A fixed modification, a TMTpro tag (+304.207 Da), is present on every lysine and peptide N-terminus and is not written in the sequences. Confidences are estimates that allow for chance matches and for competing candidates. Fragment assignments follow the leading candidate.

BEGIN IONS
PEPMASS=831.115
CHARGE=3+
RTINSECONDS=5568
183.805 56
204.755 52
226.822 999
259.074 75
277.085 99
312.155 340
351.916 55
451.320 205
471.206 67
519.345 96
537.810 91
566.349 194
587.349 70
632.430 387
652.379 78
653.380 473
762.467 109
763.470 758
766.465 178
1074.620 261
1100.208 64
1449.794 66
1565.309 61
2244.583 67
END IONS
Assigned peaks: int EM[Oxidation]-18 at 259.074, int EM[Oxidation] at 277.085, int PVD at 312.155, y_1 at 451.320, b_2 at 519.345, y_2 at 566.349, b_3 at 632.430, y_3 at 653.380, b_4 at 763.470, y_4 at 766.465, b_7 at 1074.620, b_10 at 1449.794
Candidate: TIIMPVDVFEM[Oxidation]ELSDK, probability 99%
Formula: C99[13C]14H185N19[15N]4O34S2; Monoisotopic mass: 2490.3247 Da; Matched intensity: 64%; Cleavages seen: 9 of 15; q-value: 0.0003

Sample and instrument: The protease used was trypsin. The mass spectrometer used for acquisition was Orbitrap Fusion Lumos.